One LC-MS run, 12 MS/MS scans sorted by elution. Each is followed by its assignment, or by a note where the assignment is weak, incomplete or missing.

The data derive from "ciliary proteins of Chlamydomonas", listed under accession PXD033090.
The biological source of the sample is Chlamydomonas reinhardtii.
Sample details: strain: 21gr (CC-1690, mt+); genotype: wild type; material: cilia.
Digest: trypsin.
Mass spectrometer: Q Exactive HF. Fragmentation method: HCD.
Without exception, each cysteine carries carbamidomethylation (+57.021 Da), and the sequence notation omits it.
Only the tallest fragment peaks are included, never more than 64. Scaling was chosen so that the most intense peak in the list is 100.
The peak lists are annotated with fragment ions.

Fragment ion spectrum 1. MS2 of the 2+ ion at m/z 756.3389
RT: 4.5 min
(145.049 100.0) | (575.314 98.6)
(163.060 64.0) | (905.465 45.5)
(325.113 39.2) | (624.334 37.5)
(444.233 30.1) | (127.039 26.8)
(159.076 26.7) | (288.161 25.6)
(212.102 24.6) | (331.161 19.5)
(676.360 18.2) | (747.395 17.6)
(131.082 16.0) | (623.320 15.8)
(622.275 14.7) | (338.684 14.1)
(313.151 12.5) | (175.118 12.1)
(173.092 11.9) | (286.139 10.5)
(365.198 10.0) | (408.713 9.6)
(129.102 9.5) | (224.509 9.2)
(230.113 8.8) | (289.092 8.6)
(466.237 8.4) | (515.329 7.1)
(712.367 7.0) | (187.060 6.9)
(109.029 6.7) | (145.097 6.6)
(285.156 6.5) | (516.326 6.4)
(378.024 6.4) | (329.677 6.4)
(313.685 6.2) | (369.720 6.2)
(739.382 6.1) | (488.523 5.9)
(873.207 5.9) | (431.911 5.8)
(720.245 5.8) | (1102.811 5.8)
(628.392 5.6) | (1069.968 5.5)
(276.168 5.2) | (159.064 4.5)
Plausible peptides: not identified

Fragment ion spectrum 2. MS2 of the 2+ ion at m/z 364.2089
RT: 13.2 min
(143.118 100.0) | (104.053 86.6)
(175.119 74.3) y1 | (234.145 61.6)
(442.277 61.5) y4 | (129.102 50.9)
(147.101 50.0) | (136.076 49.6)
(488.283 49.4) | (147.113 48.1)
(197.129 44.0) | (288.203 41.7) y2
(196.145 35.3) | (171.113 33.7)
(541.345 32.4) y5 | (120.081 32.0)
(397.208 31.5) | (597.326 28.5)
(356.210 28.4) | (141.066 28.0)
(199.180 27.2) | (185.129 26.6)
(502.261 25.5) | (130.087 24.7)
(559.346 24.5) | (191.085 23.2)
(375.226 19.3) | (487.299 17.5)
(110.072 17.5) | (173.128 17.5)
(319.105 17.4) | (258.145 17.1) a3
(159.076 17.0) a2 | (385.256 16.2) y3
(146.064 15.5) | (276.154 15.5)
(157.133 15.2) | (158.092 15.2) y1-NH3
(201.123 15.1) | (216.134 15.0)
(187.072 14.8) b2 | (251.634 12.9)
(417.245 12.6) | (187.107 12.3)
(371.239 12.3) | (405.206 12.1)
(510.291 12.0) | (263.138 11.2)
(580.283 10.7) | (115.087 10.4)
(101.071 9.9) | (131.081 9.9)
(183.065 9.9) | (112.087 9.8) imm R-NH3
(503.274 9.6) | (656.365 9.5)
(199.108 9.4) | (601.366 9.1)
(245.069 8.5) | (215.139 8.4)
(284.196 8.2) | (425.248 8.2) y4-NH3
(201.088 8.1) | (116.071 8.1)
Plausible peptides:
1. ADVGPLR	strong, 95%
Mods: none
Theoretical neutral mass: 726.4024 Da
Share of listed intensity explained: 19%
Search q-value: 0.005

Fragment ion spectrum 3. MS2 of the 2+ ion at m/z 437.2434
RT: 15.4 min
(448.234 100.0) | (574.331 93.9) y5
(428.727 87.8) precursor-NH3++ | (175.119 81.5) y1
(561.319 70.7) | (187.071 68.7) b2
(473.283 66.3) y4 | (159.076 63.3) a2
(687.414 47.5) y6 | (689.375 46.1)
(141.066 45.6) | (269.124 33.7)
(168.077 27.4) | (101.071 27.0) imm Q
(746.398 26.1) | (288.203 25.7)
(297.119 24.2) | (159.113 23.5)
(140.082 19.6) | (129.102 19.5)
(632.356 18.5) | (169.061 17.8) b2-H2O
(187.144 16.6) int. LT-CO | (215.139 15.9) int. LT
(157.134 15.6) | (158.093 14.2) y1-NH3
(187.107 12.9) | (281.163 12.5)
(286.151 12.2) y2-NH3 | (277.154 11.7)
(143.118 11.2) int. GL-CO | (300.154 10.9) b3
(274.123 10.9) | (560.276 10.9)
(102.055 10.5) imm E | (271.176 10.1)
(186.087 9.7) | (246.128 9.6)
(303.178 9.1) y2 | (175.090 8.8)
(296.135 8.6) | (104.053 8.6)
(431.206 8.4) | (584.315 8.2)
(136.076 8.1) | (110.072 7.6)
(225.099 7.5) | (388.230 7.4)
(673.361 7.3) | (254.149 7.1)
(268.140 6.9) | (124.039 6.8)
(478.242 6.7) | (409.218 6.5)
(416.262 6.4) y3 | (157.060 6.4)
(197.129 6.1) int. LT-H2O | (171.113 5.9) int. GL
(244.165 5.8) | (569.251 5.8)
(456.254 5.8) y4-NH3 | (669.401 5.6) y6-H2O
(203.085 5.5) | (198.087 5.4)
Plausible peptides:
1. GELTGLQR	strong, 95%
Mods: none
Theoretical neutral mass: 872.4716 Da
Share of listed intensity explained: 48%
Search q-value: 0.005
Likely co-fragmented peptide: QGGALCIR/2 at m/z 437.73, with b2 186.087, y2 288.203, y3 448.234, y4 561.319, y5 632.356, y6 689.375, y7 746.398

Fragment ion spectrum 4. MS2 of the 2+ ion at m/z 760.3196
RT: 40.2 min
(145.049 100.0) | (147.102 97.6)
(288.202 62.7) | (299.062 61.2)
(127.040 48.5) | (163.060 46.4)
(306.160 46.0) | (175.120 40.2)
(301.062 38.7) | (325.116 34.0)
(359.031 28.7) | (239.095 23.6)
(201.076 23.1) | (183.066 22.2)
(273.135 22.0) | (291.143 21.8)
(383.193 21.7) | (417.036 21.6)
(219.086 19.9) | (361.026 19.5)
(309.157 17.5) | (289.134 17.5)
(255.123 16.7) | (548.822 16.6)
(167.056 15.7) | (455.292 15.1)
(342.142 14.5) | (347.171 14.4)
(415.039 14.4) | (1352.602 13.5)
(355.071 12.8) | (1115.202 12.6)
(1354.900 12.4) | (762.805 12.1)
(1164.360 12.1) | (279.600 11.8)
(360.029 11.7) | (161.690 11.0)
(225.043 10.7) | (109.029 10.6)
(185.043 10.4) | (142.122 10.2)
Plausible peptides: unassigned

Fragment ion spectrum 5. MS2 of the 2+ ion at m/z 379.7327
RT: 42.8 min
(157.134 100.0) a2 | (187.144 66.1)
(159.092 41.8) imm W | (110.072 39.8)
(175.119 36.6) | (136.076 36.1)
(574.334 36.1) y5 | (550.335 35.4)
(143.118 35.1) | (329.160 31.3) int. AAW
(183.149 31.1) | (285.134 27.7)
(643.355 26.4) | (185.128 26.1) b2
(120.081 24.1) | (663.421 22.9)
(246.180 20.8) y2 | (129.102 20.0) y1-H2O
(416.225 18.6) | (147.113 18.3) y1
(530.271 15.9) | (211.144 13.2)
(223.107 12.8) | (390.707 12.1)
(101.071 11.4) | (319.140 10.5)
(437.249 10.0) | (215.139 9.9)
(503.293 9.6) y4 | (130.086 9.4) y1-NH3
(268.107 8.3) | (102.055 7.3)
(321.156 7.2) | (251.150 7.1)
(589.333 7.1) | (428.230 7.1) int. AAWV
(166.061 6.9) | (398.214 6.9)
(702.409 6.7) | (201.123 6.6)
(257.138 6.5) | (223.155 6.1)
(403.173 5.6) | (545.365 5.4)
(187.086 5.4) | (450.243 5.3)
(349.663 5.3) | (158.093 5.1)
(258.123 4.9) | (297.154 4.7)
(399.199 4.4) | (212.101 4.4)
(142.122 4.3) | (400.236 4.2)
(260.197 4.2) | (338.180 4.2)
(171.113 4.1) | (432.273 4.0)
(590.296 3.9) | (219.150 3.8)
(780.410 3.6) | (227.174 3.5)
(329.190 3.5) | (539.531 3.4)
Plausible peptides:
1. ALAAWVK	weak, 40%

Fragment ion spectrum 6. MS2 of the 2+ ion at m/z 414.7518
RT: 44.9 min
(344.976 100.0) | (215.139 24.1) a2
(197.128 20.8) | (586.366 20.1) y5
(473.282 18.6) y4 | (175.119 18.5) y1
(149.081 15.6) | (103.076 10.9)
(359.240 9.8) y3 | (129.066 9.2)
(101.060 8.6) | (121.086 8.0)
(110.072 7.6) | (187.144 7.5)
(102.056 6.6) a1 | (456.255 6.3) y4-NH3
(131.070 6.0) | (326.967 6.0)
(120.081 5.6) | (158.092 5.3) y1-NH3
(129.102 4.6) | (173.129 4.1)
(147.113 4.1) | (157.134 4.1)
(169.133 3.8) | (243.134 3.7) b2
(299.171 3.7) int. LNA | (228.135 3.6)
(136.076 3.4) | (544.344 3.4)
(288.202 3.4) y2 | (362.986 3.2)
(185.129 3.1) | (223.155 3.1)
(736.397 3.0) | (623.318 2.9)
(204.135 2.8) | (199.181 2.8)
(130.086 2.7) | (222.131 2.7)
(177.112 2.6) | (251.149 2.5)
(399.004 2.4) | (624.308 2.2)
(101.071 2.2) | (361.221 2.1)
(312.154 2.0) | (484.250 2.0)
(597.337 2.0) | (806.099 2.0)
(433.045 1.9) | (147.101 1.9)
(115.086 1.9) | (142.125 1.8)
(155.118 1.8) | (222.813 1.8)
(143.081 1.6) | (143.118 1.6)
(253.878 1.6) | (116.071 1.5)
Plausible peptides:
1. EILNALR	strong, 90%
Mods: none
Theoretical neutral mass: 827.4865 Da
Share of listed intensity explained: 28%
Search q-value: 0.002

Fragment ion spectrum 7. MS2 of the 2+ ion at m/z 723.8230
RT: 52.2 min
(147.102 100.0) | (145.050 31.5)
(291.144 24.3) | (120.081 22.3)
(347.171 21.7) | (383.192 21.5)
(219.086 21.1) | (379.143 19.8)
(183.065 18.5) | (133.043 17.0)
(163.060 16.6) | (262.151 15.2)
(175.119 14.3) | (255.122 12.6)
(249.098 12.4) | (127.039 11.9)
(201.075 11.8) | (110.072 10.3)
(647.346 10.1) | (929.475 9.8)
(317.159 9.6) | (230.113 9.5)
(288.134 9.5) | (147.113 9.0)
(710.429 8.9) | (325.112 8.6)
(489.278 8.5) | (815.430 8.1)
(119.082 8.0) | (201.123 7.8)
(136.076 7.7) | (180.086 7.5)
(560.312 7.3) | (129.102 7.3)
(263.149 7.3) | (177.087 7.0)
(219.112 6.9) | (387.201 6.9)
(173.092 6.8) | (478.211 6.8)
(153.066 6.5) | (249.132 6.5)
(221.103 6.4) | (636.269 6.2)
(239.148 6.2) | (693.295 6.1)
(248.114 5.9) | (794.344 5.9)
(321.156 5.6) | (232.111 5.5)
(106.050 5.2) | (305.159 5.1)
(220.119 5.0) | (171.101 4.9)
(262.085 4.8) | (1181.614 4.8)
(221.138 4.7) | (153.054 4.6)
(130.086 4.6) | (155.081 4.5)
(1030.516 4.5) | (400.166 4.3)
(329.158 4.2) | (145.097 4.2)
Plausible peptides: none found

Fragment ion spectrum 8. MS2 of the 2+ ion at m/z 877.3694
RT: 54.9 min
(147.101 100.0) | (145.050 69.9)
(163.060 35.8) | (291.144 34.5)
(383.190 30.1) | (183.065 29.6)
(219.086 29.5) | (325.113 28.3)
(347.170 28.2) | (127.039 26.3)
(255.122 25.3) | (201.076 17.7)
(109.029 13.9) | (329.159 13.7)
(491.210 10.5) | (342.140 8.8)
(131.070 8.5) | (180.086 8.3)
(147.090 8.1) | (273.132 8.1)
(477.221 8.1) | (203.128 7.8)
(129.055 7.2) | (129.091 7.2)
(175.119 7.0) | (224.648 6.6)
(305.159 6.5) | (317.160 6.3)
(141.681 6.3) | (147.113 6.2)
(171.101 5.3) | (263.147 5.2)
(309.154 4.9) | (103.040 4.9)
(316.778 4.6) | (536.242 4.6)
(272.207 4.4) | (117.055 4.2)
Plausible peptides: unidentified

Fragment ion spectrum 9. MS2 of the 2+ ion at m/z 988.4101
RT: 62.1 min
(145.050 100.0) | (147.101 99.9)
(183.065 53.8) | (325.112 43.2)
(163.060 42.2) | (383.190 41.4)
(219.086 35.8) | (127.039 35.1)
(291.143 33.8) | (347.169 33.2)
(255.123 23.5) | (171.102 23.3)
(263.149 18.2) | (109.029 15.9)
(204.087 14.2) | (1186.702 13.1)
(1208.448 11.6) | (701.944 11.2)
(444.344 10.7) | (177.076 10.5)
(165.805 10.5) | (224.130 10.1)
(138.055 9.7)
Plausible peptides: unidentified

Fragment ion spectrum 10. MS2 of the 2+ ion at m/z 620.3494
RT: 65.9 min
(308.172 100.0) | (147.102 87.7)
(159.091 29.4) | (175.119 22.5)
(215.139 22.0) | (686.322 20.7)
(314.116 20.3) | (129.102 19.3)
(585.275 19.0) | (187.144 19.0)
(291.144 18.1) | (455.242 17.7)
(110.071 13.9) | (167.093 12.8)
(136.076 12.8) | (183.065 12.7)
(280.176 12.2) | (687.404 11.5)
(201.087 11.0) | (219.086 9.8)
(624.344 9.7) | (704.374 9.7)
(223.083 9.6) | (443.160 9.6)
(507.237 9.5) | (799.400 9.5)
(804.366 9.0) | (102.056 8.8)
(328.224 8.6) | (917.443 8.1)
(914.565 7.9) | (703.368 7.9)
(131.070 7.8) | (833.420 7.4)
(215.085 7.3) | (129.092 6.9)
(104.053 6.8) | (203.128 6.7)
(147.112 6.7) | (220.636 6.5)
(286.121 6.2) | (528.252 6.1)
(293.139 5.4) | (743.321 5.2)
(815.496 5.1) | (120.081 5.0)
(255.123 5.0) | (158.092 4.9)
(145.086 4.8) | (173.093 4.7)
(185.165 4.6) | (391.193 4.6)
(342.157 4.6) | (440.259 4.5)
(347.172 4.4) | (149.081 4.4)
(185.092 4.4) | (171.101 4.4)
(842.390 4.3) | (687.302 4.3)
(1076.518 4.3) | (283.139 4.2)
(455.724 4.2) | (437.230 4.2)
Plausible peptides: no confident match

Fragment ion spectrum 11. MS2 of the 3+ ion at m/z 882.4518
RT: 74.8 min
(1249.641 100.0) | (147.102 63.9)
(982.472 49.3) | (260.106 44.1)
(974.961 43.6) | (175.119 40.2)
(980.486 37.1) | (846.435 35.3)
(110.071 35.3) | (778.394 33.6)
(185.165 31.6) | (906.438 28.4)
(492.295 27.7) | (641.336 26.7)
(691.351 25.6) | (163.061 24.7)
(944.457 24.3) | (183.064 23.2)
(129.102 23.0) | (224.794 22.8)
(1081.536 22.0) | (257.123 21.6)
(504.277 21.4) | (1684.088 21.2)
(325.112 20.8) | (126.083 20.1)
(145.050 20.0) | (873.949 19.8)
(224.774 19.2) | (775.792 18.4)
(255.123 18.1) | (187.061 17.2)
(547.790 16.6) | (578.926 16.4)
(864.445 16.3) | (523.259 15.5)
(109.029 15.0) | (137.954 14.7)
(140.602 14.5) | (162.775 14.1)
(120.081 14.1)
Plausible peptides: not identified

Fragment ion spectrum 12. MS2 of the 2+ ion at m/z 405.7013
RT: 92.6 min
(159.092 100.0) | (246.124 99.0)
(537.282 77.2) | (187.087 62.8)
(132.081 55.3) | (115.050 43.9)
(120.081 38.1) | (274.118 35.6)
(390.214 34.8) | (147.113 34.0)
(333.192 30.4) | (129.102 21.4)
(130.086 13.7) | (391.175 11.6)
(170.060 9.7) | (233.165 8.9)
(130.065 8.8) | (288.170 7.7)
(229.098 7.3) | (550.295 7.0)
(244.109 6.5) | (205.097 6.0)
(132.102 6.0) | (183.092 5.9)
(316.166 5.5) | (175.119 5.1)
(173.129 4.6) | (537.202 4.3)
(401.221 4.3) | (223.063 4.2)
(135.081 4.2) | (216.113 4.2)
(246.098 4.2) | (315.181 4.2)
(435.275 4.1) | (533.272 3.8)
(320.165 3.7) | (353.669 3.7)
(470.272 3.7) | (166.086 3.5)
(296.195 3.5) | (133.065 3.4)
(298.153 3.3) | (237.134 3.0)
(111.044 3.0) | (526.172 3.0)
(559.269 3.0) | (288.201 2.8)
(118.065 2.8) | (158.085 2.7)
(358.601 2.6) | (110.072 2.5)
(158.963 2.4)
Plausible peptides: no reliable match